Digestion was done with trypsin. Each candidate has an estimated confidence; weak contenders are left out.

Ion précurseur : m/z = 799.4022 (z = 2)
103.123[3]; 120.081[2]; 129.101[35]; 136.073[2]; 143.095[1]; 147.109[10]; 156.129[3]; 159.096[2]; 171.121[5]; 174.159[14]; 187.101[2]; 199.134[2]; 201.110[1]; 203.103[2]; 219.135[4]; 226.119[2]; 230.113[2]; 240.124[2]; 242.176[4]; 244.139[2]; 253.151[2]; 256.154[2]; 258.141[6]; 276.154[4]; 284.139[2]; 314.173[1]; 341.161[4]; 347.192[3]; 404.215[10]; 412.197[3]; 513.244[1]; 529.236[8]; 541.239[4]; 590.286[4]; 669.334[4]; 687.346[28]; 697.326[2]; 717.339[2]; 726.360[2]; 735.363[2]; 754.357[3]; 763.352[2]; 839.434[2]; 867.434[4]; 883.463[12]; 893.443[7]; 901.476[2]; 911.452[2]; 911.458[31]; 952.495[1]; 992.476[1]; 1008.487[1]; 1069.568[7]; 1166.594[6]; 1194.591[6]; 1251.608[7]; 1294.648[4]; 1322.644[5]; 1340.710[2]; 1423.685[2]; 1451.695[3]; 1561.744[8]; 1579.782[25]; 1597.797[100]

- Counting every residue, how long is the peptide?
  Length: 14 residues.

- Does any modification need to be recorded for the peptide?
  No.

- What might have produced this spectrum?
  QERDPATLPWGAEK - secure, 99%

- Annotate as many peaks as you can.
  129.101: y1-H2O
230.113: a2
258.141: y2-H2O
276.154: y2
341.161: int. PWG
347.192: y3
404.215: y4
412.197: int. PWGA
529.236: b4
541.239: int. PWGAE
590.286: y5
669.334: y6-H2O
687.346: y6
697.326: b6
717.339: b13-H2O 2+
726.360: b13 2+
735.363: y13 2+
883.463: y8-H2O
893.443: b8-H2O
901.476: y8
911.458: b8
1069.568: y10
1166.594: y11-H2O
1194.591: b10
1251.608: b11
1294.648: a12
1322.644: b12
1340.710: y12
1451.695: b13
1597.797: prec

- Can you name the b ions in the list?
  b4, b6, b8, b10, b11, b12 and b13.